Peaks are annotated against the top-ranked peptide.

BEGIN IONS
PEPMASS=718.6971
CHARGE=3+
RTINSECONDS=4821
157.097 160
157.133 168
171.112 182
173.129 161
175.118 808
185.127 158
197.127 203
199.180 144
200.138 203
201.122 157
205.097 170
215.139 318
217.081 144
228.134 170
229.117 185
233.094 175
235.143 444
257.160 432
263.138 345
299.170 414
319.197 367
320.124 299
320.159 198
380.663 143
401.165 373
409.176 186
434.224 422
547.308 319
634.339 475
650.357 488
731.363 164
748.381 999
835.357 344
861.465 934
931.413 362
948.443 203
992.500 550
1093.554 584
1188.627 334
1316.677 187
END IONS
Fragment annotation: y3 +ATK (319.197), y4 +D (434.224), y5 +L (547.308), y6 +S (634.339), y7 +N (748.381), y8 +L (861.465), y9 +M (992.500), y10 +T (1093.554), b2 +FG (205.097), b3 +D (320.124), b9 (835.357), b10 +I (948.443), y11-H2O (1188.627), b10-NH3 (931.413), GI internal (171.112), SL-CO internal (173.129), LT-H2O internal (197.127), LN-CO internal (200.138), SL internal (201.122), LT internal (215.139), DT internal (217.081), LN internal (228.134), LD internal (229.117), TM internal (233.094)
Peptide candidates:
1) FGDTAANTGILTMLNSLDATK (0.99)
Theoretical neutral mass: 2153.0674 Da | Mass error: +0.9 ppm | Cleavages seen: 12 of 20 | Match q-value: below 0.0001 | Protein's organism: Phaeodactylum tricornutum

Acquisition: The origin of the sample is Phaeodactylum tricornutum. Experimental condition: material: cells. Digestion protease: trypsin. Instrument of acquisition: Q Exactive Plus.